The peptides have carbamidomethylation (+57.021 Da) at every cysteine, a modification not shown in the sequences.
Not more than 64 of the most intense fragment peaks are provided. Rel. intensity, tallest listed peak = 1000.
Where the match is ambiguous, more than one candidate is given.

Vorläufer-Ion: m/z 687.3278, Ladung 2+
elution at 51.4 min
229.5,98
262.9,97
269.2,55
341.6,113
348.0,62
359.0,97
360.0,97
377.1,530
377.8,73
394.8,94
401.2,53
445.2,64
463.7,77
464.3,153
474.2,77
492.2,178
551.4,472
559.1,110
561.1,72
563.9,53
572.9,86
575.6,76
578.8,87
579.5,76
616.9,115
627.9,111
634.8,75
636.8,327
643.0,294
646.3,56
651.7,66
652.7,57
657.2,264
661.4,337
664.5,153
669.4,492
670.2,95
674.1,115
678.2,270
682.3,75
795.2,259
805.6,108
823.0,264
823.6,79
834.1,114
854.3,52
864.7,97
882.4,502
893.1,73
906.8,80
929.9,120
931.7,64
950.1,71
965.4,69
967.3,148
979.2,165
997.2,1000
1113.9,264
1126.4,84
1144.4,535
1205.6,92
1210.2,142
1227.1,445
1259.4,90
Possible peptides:
1. NDFDSLMSGFLK, 0.99
PTMs: none
Molecular formula: C61H92N14O20S
Monoisotopic mass: 1372.6333 Da
Share of listed intensity explained: 56%
Bonds covered: 10 of 11
Source protein: S1 RNA binding domain protein (C8U37_10341, A0A2T5IPA4)
Location: 123-134
Precursor neutral mass: 1372.641 Da
Order taken from the database: F10-L11
Fragment matches: 997.2 is y9 | 1144.4 is y10 | 377.1 is b3 | 882.4 is y8 | 551.4 is y5 | 1227.1 is b11 | 678.2 is p-H2O^2 | 823.0 is b7 | 795.2 is y7 | 492.2 is b4 | 464.3 is y4 | 967.3 is b9 | 1210.2 is b11-NH3 | 674.1 is b6-H2O | 341.6 is y6^2 | 360.0 is b3-NH3 | 359.0 is b3-H2O | 1259.4 is y11 | 578.8 is b5 | 572.9 is y10^2 | 1126.4 is y10-H2O | 474.2 is b4-H2O | 682.3 is y6 | 893.1 is b8-NH3 | 561.1 is b5-H2O | 950.1 is b9-NH3

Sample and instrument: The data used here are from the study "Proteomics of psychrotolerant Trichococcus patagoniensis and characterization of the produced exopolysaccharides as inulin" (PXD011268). Species sampled: Trichococcus patagoniensis. Recorded for this sample: strain: DSM 18806T; material: cells; treatment: growth at 0 °C; extract: French press lysate, in-gel tryptic digest; fraction: gel slice d. Digested with trypsin. The fragmentation method was CID, and the measurements were made on LTQ Orbitrap. Low-resolution MS/MS; allow 0.5 m/z on fragment masses.